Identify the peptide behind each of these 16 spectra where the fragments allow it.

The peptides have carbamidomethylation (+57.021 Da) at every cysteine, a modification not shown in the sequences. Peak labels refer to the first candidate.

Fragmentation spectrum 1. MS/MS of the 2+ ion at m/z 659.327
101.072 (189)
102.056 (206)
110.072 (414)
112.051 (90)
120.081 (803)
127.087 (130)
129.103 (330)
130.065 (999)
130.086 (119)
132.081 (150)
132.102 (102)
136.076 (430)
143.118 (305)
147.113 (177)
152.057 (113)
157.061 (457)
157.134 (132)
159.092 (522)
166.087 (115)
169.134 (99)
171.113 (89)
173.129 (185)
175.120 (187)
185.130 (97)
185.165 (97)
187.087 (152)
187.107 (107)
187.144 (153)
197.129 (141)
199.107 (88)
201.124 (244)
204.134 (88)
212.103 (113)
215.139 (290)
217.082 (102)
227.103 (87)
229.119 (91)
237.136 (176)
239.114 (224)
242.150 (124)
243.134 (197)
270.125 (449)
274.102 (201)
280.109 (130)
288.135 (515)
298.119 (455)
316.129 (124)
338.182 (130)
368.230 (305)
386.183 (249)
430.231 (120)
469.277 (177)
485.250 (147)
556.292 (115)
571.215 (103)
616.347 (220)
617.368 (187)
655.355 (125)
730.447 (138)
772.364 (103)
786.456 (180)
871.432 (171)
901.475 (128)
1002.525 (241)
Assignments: 132.102: y1, 368.230: y3, 469.277: y4, 616.347: y5, 786.456: y7, 901.475: y8, 1002.525: y9, 316.129: b2, 298.119: b2-H2O, 571.215: b5-H2O, 102.056: a1, 288.135: a2, 274.102: int TDG, 338.182: int THV, 386.183: int FTH, 485.250: int FTHV, 110.072: immonium H, 120.081: immonium F, 159.092: immonium W
Sequence: EWTDGLFTHVL, probability 0.99
Share of listed intensity explained: 38%; Bonds covered: 7 of 10; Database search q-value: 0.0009; Order taken from the database: E1-W2, G5-L6, H9-V10

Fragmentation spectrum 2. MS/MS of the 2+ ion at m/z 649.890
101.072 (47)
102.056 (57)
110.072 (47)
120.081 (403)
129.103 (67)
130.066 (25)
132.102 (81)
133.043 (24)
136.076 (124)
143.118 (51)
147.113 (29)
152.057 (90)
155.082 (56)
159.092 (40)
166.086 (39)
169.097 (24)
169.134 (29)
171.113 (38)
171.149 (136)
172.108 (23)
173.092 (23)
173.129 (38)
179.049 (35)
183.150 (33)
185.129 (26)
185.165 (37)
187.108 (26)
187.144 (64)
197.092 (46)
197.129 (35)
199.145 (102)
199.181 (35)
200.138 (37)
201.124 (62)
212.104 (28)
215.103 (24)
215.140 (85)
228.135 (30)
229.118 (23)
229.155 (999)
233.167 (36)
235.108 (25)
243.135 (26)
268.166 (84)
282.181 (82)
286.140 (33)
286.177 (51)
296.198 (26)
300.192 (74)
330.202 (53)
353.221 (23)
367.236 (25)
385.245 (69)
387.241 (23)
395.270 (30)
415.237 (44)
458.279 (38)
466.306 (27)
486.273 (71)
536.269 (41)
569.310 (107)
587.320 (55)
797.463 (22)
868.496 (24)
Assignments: 132.102: y1, 229.155: y2, 330.202: y3, 199.145: b2, 300.192: b3, 797.463: y8-H2O, 868.496: y9-H2O, 282.181: b3-H2O, 395.270: b4-H2O, 466.306: b5-H2O, 171.149: a2, 143.118: int GL-CO, 155.082: int PG, 169.097: int AP, 171.113: int GL, 173.092: int AT, 173.129: int VT-CO, 185.129: int IA, 187.144: int TI-CO, 197.129: int TI-H2O, 201.124: int VT, 215.140: int TI, 268.166: int PGL, 286.177: int TIA, 385.245: int VTIA, 415.237: int PGLF, 486.273: int PGLFA, 587.320: int PGLFAT, 120.081: immonium F
Sequence: VVTIAPGLFATPL, probability 0.50

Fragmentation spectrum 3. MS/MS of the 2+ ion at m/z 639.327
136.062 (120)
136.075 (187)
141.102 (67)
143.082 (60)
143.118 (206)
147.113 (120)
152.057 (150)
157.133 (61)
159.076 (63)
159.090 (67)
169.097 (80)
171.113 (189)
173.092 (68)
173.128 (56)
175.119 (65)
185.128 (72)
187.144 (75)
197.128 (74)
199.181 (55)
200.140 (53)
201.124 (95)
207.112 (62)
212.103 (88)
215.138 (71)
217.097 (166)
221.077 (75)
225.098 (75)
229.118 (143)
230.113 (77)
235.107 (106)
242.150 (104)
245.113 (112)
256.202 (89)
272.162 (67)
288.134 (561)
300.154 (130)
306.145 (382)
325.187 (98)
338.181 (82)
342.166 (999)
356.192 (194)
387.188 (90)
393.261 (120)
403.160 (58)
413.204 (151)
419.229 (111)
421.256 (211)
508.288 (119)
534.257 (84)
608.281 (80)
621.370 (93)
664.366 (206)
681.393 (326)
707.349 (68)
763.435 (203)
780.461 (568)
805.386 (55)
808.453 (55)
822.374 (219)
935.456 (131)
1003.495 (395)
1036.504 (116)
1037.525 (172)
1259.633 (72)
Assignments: 608.281: y5, 707.349: y6, 822.374: y7, 935.456: y8, 1036.504: y9, 171.113: b2, 242.150: b3, 325.187: b4-H2O, 143.118: a2
Sequence: LGATIDVEHSHV, probability 0.90
Share of listed intensity explained: 13%; Bonds covered: 6 of 11; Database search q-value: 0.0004; Order taken from the database: L1-G2, E8-V12

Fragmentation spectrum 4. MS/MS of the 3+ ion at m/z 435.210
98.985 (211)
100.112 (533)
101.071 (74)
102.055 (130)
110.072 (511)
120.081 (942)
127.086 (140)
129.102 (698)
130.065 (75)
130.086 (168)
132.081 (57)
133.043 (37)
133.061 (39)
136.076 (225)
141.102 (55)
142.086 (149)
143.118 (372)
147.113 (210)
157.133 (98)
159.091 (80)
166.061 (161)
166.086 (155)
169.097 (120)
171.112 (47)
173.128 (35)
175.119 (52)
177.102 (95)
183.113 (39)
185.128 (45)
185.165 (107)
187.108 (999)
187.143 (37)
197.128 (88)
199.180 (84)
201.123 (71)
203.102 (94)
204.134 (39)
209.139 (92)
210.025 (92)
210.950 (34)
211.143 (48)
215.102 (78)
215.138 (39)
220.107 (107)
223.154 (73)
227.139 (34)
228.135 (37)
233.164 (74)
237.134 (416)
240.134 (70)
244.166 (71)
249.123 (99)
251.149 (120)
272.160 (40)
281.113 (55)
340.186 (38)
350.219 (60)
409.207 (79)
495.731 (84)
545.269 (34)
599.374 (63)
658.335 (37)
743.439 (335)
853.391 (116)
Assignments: 166.086: y1, 281.113: y2, 409.207: y3, 853.391: y7, 495.731: y8++, 545.269: y9++, 215.102: b2, 187.108: a2, 350.219: int VHI, 102.055: immonium E, 110.072: immonium H, 120.081: immonium F
Sequence: DVVHIDSEKDF, probability 0.75

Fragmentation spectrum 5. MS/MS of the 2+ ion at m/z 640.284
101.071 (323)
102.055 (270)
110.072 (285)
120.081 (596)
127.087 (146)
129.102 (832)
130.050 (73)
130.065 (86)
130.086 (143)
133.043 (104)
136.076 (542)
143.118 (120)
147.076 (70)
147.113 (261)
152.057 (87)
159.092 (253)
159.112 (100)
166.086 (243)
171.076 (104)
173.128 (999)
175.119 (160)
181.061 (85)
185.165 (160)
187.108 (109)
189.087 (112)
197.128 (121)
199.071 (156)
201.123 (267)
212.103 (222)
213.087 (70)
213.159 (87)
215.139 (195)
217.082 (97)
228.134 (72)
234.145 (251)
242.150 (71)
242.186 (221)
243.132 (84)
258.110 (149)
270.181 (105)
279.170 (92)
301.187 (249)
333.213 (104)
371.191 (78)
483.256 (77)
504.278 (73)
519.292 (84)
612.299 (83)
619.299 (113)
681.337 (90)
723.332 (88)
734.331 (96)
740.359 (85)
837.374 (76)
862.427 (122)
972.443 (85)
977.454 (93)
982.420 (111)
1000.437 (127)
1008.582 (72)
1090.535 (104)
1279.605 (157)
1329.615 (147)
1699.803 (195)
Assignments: 147.113: y1, 234.145: y2, 333.213: y3, 519.292: y4, 217.082: b2, 129.102: y1-H2O, 130.086: y1-NH3, 199.071: b2-H2O, 102.055: a1, 189.087: a2, 159.092: immonium W
Sequence: ESENDWWVSK, probability 0.90
Share of listed intensity explained: 23%; Bonds covered: 5 of 9; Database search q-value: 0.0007; Order taken from the database: E1-S2, E3-W6

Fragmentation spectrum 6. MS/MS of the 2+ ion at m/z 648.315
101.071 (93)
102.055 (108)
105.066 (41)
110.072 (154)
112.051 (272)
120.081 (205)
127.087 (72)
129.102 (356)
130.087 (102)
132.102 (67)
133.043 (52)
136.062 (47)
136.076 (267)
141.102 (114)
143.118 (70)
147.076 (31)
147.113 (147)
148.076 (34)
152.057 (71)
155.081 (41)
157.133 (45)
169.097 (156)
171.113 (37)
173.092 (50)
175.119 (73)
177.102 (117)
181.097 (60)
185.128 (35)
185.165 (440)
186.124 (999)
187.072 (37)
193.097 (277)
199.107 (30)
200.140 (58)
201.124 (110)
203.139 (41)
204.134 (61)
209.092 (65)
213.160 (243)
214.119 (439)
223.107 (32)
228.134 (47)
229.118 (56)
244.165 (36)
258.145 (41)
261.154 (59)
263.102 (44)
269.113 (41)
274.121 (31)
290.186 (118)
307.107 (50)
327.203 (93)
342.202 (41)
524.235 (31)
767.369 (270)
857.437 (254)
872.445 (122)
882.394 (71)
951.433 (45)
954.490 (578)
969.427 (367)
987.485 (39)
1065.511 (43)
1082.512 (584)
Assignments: 269.113: y2, 524.235: y5, 767.369: y7, 882.394: y8, 969.427: y9, 1082.512: y10, 214.119: b2, 327.203: b3, 186.124: a2, 136.076: immonium Y
Sequence: NVLSDSRPASYS, probability 0.99
Share of listed intensity explained: 36%; Bonds covered: 6 of 11; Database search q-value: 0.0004; Order taken from the database: N1-V2, S6-R7, P8-S10, Y11-S12

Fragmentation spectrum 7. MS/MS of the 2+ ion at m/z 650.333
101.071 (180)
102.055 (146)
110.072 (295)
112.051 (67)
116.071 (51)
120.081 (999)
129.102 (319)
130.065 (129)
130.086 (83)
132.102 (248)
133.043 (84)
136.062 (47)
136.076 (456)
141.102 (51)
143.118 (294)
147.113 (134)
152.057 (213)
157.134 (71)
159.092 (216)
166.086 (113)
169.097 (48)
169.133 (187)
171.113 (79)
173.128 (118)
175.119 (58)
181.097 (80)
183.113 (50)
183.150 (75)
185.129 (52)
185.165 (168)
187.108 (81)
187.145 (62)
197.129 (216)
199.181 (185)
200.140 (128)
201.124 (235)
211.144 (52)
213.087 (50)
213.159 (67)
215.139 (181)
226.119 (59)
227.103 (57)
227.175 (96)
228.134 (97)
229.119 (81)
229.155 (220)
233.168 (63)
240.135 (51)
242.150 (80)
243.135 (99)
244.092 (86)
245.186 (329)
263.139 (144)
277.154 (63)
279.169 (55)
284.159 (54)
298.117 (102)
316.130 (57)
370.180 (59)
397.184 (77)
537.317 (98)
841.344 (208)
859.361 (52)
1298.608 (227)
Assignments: 132.102: y1, 245.186: y2, 316.130: b2, 859.361: b7, 227.175: y2-H2O, 298.117: b2-H2O, 397.184: b3-H2O, 841.344: b7-H2O, 102.055: a1, 101.071: immonium Q, 159.092: immonium W
Sequence: EWVDQNSPVLL, probability 0.80

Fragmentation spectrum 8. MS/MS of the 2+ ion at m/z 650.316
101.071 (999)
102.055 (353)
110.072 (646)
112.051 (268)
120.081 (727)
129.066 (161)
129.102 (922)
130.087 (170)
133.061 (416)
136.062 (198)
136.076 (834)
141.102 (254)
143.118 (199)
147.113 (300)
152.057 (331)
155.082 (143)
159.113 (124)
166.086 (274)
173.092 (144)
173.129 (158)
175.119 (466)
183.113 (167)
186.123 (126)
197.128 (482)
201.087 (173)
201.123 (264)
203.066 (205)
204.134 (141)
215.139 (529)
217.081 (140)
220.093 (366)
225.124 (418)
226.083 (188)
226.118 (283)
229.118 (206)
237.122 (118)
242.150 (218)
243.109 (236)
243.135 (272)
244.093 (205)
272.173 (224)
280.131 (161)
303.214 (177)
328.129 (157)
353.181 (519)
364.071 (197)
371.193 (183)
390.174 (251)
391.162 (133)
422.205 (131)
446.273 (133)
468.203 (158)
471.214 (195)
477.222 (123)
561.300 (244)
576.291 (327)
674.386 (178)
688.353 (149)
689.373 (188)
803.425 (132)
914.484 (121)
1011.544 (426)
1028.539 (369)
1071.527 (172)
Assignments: nothing assigned
Sequence: none found

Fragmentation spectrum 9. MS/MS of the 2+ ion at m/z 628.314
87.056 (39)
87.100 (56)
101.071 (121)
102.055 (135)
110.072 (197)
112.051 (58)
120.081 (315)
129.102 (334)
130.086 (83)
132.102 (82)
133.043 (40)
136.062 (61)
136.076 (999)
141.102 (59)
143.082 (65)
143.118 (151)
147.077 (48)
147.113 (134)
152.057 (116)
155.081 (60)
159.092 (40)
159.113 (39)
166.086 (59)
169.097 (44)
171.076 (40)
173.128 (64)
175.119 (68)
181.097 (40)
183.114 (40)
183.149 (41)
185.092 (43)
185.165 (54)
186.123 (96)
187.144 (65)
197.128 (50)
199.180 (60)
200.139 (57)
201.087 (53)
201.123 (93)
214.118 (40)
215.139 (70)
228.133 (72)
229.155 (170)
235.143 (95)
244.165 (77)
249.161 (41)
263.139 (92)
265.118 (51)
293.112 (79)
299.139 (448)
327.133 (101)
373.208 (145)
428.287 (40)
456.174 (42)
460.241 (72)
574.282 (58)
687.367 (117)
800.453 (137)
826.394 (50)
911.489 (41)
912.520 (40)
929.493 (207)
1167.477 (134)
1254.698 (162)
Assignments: 147.113: y1, 373.208: y3, 460.241: y4, 574.282: y5, 687.367: y6, 800.453: y7, 929.493: y8, 327.133: b2, 456.174: b3, 129.102: y1-H2O, 130.086: y1-NH3, 911.489: y8-H2O, 299.139: a2, 87.056: immonium N, 102.055: immonium E, 136.076: immonium Y
Sequence: YYEILNSPEK, probability 0.99
Share of listed intensity explained: 46%; Bonds covered: 7 of 9; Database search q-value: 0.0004; Order taken from the database: P8-E9

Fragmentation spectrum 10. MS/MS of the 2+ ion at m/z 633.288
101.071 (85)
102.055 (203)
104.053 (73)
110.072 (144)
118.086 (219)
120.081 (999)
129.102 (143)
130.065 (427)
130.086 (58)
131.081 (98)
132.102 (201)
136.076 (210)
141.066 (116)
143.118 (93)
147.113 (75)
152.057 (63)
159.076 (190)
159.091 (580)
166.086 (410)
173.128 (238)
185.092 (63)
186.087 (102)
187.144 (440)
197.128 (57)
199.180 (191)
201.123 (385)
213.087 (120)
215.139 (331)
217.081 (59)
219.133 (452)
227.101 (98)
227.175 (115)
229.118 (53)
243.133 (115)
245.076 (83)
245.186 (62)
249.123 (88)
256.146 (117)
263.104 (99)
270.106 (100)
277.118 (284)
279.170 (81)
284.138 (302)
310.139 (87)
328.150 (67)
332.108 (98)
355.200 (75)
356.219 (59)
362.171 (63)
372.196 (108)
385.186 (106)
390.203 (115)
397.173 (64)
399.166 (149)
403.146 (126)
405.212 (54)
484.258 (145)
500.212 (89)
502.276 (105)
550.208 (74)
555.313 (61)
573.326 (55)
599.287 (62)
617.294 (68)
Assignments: 118.086: y1, 219.133: y2, 405.212: y3, 502.276: y4, 617.294: y5, 159.076: b2, 403.146: b4, 550.208: b5, 201.123: y2-H2O, 484.258: y4-H2O, 599.287: y5-H2O, 141.066: b2-H2O, 270.106: b3-H2O, 131.081: a2, 332.108: int SED, 362.171: int DFV, 385.186: int PWT, 399.166: int DPW, 500.212: int DPWT, 102.055: immonium E, 120.081: immonium F, 159.091: immonium W
Sequence: ASEDFVDPWTV, probability 0.99
Share of listed intensity explained: 44%; Bonds covered: 8 of 10; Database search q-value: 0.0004; Order taken from the database: A1-S2, E3-D4

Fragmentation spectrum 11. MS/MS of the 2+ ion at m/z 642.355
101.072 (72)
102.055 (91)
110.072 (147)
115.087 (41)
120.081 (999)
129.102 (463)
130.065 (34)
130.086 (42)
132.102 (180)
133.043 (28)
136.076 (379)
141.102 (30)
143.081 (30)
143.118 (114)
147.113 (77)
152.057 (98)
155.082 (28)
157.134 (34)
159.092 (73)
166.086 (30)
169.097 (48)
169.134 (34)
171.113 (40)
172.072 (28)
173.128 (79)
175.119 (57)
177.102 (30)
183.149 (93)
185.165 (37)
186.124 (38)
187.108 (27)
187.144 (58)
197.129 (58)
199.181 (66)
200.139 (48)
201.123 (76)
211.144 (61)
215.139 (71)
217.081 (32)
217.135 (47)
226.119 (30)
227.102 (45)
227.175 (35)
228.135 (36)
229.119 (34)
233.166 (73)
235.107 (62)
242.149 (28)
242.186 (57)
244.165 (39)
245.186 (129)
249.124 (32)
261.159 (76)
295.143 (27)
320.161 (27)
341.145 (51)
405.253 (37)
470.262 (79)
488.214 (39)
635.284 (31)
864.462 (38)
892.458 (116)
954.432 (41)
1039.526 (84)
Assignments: 132.102: y1, 245.186: y2, 242.186: b2, 405.253: b3, 892.458: b7, 1039.526: b8, 227.175: y2-H2O, 864.462: a7, 341.145: int PEN, 488.214: int PENF, 635.284: int PENFF, 102.055: immonium E, 120.081: immonium F, 136.076: immonium Y
Sequence: IKYPENFFLL, probability 0.60

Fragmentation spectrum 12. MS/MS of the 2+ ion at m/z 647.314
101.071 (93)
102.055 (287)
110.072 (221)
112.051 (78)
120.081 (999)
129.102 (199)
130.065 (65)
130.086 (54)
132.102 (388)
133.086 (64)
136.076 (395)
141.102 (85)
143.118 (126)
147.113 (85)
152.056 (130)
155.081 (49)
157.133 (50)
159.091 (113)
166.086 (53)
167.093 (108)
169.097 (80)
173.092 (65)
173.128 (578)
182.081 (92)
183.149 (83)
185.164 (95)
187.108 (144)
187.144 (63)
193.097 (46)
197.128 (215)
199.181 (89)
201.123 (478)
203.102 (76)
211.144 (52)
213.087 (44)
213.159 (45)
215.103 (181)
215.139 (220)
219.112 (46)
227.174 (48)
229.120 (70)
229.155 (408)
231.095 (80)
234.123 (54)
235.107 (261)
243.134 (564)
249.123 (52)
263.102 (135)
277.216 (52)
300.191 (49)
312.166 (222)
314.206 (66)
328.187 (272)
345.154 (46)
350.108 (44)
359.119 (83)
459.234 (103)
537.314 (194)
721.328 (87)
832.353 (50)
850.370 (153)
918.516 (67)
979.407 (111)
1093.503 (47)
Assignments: 132.102: y1, 215.103: b2, 328.187: b3, 243.134: y2-H2O, 187.108: a2, 300.191: a3, 359.119: int DEN, 102.055: immonium E, 120.081: immonium F
Sequence: VDLVDENFTEL, probability 0.30

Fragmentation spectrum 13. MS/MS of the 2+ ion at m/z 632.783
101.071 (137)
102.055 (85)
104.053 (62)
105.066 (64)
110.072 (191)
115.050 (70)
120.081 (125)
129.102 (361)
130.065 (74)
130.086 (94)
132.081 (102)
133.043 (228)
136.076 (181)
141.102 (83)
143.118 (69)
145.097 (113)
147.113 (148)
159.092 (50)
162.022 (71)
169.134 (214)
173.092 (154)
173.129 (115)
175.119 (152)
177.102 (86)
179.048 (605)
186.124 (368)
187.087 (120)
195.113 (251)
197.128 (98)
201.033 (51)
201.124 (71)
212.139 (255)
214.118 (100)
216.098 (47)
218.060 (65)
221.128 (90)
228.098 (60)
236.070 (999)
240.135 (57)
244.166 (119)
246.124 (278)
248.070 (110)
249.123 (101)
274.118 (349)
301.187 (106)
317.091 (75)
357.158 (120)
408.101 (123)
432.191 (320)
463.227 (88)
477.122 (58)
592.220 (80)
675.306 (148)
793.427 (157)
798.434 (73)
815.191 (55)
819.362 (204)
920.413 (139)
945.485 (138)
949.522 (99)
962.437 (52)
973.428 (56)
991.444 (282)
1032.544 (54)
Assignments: 175.119: y1, 463.227: y4, 675.306: y6, 819.362: y8, 920.413: y9, 991.444: y10, 274.118: b2, 973.428: y10-H2O, 246.124: a2, 159.092: immonium W
Sequence: SWATGSPN[+0.9840]SSNR, probability 0.90; or SWATGSPNSSN[+0.9840]R, probability 0.05
Share of listed intensity explained: 18%; Bonds covered: 6 of 11; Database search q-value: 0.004; Order taken from the database: S1-W2, G5-S6, P7-N8, S9-N11

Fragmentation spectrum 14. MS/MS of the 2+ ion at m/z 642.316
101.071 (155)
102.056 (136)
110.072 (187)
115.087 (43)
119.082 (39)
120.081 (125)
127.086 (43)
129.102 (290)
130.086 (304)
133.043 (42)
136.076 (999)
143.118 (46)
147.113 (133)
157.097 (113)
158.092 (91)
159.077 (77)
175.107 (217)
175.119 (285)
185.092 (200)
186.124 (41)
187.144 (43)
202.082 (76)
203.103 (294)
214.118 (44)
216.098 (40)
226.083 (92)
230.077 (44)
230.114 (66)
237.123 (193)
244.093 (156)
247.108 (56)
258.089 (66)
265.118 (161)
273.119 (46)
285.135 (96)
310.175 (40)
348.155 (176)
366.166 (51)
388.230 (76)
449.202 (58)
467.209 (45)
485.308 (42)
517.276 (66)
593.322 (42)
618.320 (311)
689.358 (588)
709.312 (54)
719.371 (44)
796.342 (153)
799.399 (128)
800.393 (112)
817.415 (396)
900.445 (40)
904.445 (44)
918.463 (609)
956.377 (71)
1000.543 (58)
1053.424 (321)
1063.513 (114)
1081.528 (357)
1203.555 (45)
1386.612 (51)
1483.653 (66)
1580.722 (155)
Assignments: 175.119: y1, 388.230: y3, 517.276: y4, 618.320: y5, 689.358: y6, 817.415: y7, 918.463: y8, 1081.528: y9, 203.103: b2, 366.166: b3, 467.209: b4, 158.092: y1-NH3, 799.399: y7-H2O, 800.393: y7-NH3, 900.445: y8-H2O, 1063.513: y9-H2O, 185.092: b2-H2O, 348.155: b3-H2O, 449.202: b4-H2O, 175.107: a2, 186.124: int NV-CO, 214.118: int NV, 216.098: int Q[+0.9840]N-CO, 230.114: int TQ, 237.123: int TY-CO, 244.093: int Q[+0.9840]N, 247.108: int TY-H2O, 265.118: int TY, 101.071: immonium Q, 136.076: immonium Y
Sequence: TTYTQATQ[+0.9840]NVR, probability 0.95
Share of listed intensity explained: 66%; Bonds covered: 8 of 10; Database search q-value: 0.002; Order taken from the database: N9-V10

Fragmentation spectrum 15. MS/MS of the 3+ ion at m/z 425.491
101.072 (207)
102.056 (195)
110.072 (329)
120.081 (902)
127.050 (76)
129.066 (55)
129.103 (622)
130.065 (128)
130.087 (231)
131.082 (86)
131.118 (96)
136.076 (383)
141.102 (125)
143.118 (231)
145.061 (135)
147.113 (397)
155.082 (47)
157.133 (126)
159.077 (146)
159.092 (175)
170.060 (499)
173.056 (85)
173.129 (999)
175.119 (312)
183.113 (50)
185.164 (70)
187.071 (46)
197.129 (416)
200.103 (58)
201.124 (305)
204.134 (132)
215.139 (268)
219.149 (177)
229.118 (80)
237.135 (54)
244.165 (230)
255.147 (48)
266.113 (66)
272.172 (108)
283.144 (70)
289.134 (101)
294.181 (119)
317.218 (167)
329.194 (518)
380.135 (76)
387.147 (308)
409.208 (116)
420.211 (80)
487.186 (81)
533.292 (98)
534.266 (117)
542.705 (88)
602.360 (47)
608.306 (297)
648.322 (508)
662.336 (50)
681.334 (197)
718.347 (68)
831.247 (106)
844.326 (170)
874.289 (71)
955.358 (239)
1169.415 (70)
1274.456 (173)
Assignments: 175.119: y1, 272.172: y2, 329.194: y3, 387.147: y7++, 844.326: y8, 487.186: y9++, 173.056: b2, 255.147: y2-NH3, 955.358: y9-H2O, 542.705: y10-H2O++, 145.061: a2, 1274.456: parent, 102.056: immonium E, 136.076: immonium Y
Sequence: DGEEAGAYDGPR with a calcium ion in place of two protons (+37.947 Da); the site is not settled, probability 0.90

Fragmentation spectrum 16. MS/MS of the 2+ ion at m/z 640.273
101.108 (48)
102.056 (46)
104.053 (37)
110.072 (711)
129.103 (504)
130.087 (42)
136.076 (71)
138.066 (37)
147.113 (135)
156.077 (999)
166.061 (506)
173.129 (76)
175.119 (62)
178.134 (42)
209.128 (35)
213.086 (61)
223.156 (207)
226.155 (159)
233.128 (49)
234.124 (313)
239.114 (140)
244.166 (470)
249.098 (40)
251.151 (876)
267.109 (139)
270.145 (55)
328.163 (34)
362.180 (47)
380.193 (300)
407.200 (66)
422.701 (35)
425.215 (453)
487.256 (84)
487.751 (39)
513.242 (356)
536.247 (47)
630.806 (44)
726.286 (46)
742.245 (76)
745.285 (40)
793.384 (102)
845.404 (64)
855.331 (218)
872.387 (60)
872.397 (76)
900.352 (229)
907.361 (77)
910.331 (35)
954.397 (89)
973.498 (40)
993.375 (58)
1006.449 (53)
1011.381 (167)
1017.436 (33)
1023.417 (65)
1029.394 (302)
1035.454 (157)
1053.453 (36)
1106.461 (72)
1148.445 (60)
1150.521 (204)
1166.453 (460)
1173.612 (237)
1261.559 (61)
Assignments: 156.077: y1, 328.163: y3, 425.215: y4, 900.352: y8, 1029.394: y9, 1166.453: y10, 251.151: b2, 380.193: b3, 726.286: b6, 855.331: b7, 1023.417: b9, 138.066: y1-H2O, 239.114: y2-H2O, 407.200: y4-H2O, 536.247: y5-H2O, 1011.381: y9-H2O, 1148.445: y10-H2O, 362.180: b3-H2O, 1106.461: b10-H2O, 223.156: a2, 249.098: int HE-H2O, 267.109: int HE, 270.145: int PAT, 102.056: immonium E, 110.072: immonium H
Sequence: IHEGCEEPATH, probability 0.99
Share of listed intensity explained: 55%; Bonds covered: 8 of 10; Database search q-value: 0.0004; Order taken from the database: G4-E6

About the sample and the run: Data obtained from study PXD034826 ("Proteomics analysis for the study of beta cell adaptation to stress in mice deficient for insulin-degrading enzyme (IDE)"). Sample source (organism): Mus musculus. The sample was digested using trypsin. Instrument for these spectra: timsTOF. Peaks come from MaxQuant's processed lists, in which most multiply charged fragments are given as 1+.